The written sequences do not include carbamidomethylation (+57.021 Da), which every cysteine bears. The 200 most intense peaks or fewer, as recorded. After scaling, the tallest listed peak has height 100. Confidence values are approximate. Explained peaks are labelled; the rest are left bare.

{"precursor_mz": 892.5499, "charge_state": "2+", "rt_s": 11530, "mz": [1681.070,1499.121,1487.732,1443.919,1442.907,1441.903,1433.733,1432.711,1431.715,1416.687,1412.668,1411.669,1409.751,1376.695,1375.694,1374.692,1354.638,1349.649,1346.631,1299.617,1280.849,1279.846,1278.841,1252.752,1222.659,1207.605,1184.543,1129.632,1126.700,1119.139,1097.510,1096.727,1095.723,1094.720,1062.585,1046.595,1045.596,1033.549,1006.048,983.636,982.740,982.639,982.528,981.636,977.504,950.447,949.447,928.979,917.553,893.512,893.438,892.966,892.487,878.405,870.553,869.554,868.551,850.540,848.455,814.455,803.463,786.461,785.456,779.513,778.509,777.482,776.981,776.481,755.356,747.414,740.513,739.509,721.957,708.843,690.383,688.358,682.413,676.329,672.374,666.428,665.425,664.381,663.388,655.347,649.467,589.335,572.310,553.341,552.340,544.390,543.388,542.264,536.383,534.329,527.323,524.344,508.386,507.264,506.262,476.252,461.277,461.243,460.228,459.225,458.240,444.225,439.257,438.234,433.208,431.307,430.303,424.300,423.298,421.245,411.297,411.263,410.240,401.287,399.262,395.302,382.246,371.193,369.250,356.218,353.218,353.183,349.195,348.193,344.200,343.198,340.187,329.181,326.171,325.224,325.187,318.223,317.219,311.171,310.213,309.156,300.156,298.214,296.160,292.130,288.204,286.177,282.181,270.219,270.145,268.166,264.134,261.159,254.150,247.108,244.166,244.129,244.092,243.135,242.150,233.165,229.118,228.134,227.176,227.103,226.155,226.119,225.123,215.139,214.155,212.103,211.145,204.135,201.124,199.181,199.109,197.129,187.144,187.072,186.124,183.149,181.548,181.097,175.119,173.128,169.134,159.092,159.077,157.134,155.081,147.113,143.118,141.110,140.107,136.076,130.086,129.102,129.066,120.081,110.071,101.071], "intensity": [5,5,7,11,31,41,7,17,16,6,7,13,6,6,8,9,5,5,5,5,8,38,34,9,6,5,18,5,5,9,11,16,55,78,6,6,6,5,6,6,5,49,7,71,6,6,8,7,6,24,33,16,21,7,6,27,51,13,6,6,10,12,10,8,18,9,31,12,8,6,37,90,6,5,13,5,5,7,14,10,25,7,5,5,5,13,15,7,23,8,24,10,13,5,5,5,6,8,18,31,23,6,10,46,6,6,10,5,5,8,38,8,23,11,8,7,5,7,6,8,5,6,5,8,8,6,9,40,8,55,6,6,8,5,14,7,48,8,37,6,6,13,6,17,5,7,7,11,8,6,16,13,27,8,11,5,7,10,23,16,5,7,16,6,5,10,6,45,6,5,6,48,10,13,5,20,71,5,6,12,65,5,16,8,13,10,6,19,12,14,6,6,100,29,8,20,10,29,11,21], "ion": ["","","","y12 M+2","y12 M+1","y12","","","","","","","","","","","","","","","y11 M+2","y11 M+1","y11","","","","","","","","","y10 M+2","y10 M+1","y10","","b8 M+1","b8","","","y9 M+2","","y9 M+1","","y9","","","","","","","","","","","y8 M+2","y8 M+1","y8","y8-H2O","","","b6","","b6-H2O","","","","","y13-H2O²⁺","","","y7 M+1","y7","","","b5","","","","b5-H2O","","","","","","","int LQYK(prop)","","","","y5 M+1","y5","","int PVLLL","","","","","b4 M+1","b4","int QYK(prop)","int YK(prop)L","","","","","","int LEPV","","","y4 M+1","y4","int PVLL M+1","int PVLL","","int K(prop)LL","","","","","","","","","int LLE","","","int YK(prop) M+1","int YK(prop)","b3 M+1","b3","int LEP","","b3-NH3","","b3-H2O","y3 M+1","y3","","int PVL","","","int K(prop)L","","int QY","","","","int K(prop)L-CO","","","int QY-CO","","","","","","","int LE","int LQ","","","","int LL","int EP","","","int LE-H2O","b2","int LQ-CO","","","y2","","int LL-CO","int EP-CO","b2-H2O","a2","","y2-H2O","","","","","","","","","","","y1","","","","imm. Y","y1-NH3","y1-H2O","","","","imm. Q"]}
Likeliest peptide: TLQYK(prop)LLEPVLLLGK [high, 90%]
Elemental formula: C86H146N18O22; Calculated monoisotopic mass: 1783.0859 Da; Mass error: -0.4 ppm; Cleavages seen: 12 of 14; From protein: Small ribosomal subunit protein uS9 (RPS16, P62249); Residues: 46-60; Residues the ladder does not order: T1-L2, P9-V10

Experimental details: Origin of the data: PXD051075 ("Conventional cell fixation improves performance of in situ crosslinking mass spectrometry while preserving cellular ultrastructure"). Species in the dataset: Escherichia coli and Homo sapiens. Conditions of this sample: strain: A549; material: cells; treatment: 4% formaldehyde fixation; dose: 1 mM labeling reagent; time: 30 min labeling; medium: Ham's F-12K with 10% FBS. Proteins were subjected to digestion with trypsin. Instrument and fragmentation method: Orbitrap Eclipse, HCD.